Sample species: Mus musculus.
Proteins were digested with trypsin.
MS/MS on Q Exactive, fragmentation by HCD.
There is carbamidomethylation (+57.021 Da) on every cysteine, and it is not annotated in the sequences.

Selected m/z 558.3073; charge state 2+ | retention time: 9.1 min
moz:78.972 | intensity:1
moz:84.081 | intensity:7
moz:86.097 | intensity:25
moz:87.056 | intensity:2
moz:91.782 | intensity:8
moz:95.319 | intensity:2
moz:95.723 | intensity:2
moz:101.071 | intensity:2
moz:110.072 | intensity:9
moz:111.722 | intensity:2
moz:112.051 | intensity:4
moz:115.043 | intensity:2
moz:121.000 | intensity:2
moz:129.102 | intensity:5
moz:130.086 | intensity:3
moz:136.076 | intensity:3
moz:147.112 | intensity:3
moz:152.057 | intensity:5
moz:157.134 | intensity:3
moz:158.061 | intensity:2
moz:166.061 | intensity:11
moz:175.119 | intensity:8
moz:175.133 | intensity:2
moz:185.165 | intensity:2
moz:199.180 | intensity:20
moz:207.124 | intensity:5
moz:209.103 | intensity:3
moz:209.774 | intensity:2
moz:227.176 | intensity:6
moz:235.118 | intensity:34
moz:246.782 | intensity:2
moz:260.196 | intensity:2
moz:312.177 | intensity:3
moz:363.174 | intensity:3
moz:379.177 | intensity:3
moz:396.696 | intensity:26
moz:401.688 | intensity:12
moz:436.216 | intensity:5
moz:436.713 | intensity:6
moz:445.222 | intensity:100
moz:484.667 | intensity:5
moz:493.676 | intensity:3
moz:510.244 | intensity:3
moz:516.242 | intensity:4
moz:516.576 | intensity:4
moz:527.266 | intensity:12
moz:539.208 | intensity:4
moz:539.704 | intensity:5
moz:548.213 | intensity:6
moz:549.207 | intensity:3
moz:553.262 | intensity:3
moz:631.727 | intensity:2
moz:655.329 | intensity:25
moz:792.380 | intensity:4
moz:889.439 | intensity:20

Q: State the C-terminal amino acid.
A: Arginine (R)

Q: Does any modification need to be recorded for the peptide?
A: No, nothing to report.

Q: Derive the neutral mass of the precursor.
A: 1114.600 Da, calculated as (m/z − 1.00728) × 2.

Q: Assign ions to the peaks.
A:
imm L/I: 86.097
imm Q: 101.071
imm H: 110.072
y1: 175.119
a2: 199.180
internal-PH-CO: 207.124
b2: 227.176
internal-PH: 235.118
y2: 312.177
internal-PHQ: 363.174
y7++: 396.696
y8-H2O++: 436.216
y8-NH3++: 436.713
y8++: 445.222
y5-NH3: 510.244
y5: 527.266
y6: 655.329
y7: 792.380
y8: 889.439

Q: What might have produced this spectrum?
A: LIPHQAGSHR - very high, 99%

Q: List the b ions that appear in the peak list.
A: b2.

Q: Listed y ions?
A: y1, y2, y5, y6, y7 and y8.

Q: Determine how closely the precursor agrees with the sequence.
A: The calculated m/z comes out at 558.3071, for an error of +0.4 ppm.